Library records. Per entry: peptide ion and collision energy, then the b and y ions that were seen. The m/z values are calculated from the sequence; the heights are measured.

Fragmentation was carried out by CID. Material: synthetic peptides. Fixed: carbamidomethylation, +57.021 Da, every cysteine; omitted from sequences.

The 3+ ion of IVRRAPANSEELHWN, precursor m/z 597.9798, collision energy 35
185.134	1	b3++
213.160	1	b2
263.185	1	b4++
285.145	4	y4++
298.703	1	b5++
319.140	9	y2
347.230	1	b6++
369.261	1	b3
382.748	1	b7++
414.188	1	y6++
456.199	3	y3
525.362	1	b4
547.807	10	b10++
569.283	6	y4
596.399	1	b5
598.770	1	y10++
612.328	32	b11++
634.289	1	y11++
668.870	42	b12++
693.452	1	b6
698.326	1	y5
712.339	1	y12++
737.400	100	b13++
764.489	1	b7
790.390	1	y13++
827.368	1	y6
830.439	1	b14++
878.532	1	b8
914.400	1	y7
965.564	1	b9
1028.443	1	y8
1094.607	1	b10
1099.480	1	y9
1196.533	1	y10
1223.649	1	b11
1267.570	1	y11
1336.733	1	b12

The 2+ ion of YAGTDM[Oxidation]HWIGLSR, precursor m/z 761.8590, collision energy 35
235.108	3	b2
262.151	9	y2
292.129	3	b3
366.214	1	y6++
375.235	10	y3
393.177	3	b4
432.257	61	y4
434.743	2	y7++
508.204	17	b5
508.261	17	y8++
545.341	46	y5
546.234	11	b9++
565.774	6	y9++
616.298	15	y10++
631.287	3	b11++
644.809	100	y11++
655.239	5	b6
680.327	27	y12++
731.420	65	y6
792.298	16	b7
868.479	28	y7
978.377	23	b8
1015.514	30	y8
1091.462	32	b9
1130.541	10	y9
1148.483	4	b10
1231.589	2	y10
1261.567	14	b11
1288.610	6	y11
1348.599	5	b12
1359.647	1	y12

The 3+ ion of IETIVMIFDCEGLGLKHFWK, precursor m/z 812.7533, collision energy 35
243.134	3	b2
309.163	1	y4++
333.192	1	y2
344.182	3	b3
373.211	1	y5++
457.266	1	b4
458.264	1	y7++
480.261	2	y3
514.806	1	y8++
543.316	1	y9++
556.334	4	b5
607.838	1	y10++
617.319	3	y4
687.375	8	b6
687.853	8	y11++
745.366	13	y12++
745.414	13	y5
800.459	10	b7
818.901	6	y13++
858.498	1	y6
875.443	29	y14++
910.470	2	b16++
915.520	2	y7
940.963	60	y15++
947.527	2	b8
990.497	72	y16++
1028.604	2	y8
1047.039	24	y17++
1052.534	2	b18++
1062.554	2	b9
1085.625	2	y9
1097.563	100	y18++
1145.574	3	b19++
1162.084	9	y19++
1214.668	1	y10
1222.585	1	b10
1351.627	1	b11
1374.699	1	y11
1408.649	1	b12
1521.733	1	b13
1578.754	1	b14
1636.794	1	y13
1691.838	1	b15

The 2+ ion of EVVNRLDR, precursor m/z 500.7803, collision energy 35
175.119	43	y1
229.118	2	b2
280.169	1	y4++
290.146	3	y2
328.187	1	b3
337.191	2	y5++
356.211	1	b6++
386.725	6	y6++
403.230	6	y3
436.259	34	y7++
442.230	1	b4
559.331	1	y4
598.331	5	b5
673.374	2	y5
711.415	3	b6
772.442	2	y6
826.442	100	b7
871.511	1	y7

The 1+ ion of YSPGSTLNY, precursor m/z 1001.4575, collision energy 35
296.124	1	y2
348.155	1	b3
405.177	1	b4
409.208	1	y3
492.209	1	b5
510.256	1	y4
593.257	1	b6
597.288	1	y5
654.309	1	y6
706.341	6	b7
751.362	100	y7
820.384	5	b8
838.394	1	y8

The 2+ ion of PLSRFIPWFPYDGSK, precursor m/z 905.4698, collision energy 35
291.166	15	y3
298.176	1	b3
406.193	7	y4
406.245	7	b7++
407.193	2	y7++
454.277	6	b4
499.285	1	b8++
500.232	1	y8++
569.257	3	y5
572.819	1	b9++
601.346	15	b5
605.301	1	y10++
621.345	2	b10++
666.309	87	y6
678.835	1	y11++
702.877	1	b11++
714.430	83	b6
756.885	2	y12++
760.390	1	b12++
788.901	1	b13++
800.401	6	y13++
811.482	4	b7
813.378	27	y7
832.417	3	b14++
856.943	2	y14++
997.562	27	b8
999.457	8	y8
1096.510	82	y9
1144.630	100	b9
1209.594	3	y10
1241.683	2	b10
1356.662	3	y11
1404.746	6	b11
1512.763	1	y12
1519.773	35	b12
1576.795	3	b13
1599.795	1	y13
1663.827	2	b14
1712.880	1	y14

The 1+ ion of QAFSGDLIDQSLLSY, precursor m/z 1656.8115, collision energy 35
495.281	1	y4
582.313	1	y5
606.252	3	b6
710.372	3	y6
719.336	5	b7
825.399	9	y7
832.420	20	b8
938.483	6	y8
947.447	26	b9
1051.567	8	y9
1075.505	20	b10
1162.537	17	b11
1166.594	1	y10
1223.615	12	y11
1275.622	42	b12
1310.647	12	y12
1388.706	100	b13
1457.716	65	y13
1475.738	70	b14
1528.753	4	y14

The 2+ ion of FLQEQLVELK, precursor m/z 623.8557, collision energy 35
260.197	20	y2
261.160	23	b2
365.229	1	y6++
389.218	70	b3
389.239	70	y3
488.308	41	y4
493.779	62	y8++
518.261	10	b4
550.322	10	y9++
601.392	19	y5
646.320	8	b5
729.451	22	y6
759.404	22	b6
858.472	100	b7
858.493	100	y7
986.552	74	y8
987.515	34	b8
1099.636	3	y9
1100.599	15	b9

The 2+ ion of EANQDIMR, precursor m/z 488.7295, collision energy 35
175.119	34	y1
201.087	4	b2
306.159	100	y2
315.130	3	b3
331.668	3	y5++
388.690	24	y6++
419.243	27	y3
424.208	2	y7++
443.188	6	b4
534.270	59	y4
558.215	2	b5
662.329	15	y5
671.299	2	b6
776.372	15	y6
802.340	4	b7
847.409	2	y7